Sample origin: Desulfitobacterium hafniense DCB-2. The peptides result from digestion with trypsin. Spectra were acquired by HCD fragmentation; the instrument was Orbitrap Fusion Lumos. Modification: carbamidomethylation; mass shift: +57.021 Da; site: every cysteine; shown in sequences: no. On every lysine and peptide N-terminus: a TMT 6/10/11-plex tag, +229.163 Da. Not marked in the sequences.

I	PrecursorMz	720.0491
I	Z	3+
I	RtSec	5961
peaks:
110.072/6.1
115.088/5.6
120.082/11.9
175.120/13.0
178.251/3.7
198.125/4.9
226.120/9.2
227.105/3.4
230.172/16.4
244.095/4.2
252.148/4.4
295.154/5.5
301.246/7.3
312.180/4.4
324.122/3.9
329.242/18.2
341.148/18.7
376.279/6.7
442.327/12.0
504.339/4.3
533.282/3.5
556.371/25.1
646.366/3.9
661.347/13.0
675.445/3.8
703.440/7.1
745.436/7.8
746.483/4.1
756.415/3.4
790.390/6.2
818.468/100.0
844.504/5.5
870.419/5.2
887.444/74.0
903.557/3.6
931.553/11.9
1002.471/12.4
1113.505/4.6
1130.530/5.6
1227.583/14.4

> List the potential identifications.
VINFDIPQDPESYVHR
Posterior probability: 0.99

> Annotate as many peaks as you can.
818.468 b5 | 887.444 y7 | 556.371 b3 | 341.148 int(PQD) | 329.242 b1 | 230.172 cleaved tag | 1227.583 y10 | 175.120 y1 | 661.347 y5 | 1002.471 y8 | 442.327 b2 | 120.082 imm F | 931.553 b6 | 226.120 int(PQ) | 301.246 a1 | 703.440 b4 | 790.390 y6 | 110.072 imm H | 1130.530 y9 | 295.154 y2-NH3 | 870.419 y7-NH3 | 198.125 int(PQ-CO) | 1113.505 y9-NH3 | 312.180 y2 | 244.095 int(QD) | 675.445 a4 | 903.557 a6 | 227.105 int(PE)

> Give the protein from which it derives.
ATP-dependent RNA helicase CshA (Dhaf_3118, B8G080), residues 318 to 333.

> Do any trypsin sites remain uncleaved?
Count: 0.

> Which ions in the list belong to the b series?
b1, b2, b3, b4, b5 and b6.